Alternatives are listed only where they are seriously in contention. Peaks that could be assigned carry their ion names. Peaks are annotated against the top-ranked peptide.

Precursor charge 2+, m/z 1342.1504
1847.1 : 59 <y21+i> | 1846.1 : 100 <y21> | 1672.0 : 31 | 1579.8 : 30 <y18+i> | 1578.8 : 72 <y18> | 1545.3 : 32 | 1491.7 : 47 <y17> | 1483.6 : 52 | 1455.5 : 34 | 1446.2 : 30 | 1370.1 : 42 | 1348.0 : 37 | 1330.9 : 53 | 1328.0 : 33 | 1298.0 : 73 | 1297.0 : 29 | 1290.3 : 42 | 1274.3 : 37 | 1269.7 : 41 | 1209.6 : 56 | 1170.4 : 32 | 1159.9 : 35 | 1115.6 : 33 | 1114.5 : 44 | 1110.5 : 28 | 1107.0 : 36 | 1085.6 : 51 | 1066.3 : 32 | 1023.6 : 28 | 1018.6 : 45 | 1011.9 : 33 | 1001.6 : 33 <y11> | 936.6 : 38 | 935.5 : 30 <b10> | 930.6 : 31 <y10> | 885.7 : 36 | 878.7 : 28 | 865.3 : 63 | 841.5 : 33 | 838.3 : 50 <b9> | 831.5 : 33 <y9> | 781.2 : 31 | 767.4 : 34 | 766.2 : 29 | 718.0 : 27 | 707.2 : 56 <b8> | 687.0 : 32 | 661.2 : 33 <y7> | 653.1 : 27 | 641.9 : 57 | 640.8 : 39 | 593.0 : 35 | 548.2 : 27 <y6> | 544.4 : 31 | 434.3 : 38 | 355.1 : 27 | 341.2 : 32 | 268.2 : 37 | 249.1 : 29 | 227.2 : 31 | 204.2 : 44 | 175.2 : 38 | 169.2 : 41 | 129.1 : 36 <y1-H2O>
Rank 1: ADMSSSGAMPAVSSASSSAAVGILSAATAK
Estimated confidence: good, 90%
Precursor mass error: +0.8 ppm | Share of listed intensity explained: 25% | Protein match: Phosphatidylinositol 5-phosphate 4-kinase type-2 gamma (pip4k2c.L, A0A1L8HI43) | Residues the ladder does not order: A1-A8, A11-V12, S14-A19, G22-I23, S25-K30

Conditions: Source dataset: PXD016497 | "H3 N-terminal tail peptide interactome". The material is from Xenopus laevis. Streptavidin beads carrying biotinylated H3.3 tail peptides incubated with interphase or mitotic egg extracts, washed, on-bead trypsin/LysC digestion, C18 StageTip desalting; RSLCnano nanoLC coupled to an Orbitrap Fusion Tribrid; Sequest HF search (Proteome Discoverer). Peptides were produced with trypsin as the protease. The technique used to fragment the peptides was HCD. Expect fragment mass errors of up to 0.5 m/z.